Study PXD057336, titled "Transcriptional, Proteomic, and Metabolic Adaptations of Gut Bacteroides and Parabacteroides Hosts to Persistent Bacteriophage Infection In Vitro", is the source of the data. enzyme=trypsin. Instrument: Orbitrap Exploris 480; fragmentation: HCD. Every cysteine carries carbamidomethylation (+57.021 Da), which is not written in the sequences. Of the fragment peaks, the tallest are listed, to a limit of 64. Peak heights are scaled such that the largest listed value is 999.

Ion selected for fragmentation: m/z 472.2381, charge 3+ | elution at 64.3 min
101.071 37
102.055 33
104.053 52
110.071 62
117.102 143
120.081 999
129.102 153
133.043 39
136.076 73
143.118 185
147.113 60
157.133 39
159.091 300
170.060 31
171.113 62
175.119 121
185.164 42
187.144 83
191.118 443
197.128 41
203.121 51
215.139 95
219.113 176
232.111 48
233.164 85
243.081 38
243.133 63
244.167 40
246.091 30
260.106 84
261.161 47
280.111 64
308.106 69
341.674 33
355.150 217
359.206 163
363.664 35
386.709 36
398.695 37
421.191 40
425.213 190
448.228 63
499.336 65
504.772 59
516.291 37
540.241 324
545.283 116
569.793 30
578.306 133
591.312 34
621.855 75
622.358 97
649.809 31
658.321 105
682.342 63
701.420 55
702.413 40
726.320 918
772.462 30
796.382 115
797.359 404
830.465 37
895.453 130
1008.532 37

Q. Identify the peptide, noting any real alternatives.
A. VCFIVNHWPSR
Match probability: 99%

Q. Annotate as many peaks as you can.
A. {"y(1)": 175.119, "y(3)": 359.206, "y(4)": 545.283, "y(5)": 682.342, "y(5)(2+)": 341.674, "y(6)": 796.382, "y(6)(2+)": 398.695, "y(7)": 895.453, "y(7)(2+)": 448.228, "y(8)": 1008.532, "y(8)(2+)": 504.772, "y(9)(2+)": 578.306, "y(10)(2+)": 658.321, "b(2)": 260.106, "y(9)-17(2+)": 569.793, "y(10)-17(2+)": 649.809, "a(2)": 232.111, "int CFI": 421.191, "immonium H": 110.071, "immonium F": 120.081, "immonium C(cam)": 133.043, "immonium W": 159.091}
Likely also present: FAWDSYR/2 at m/z 472.72, with b(2) 219.113, y(3) 425.213, y(4) 540.241, y(5) 726.320, y(6) 797.359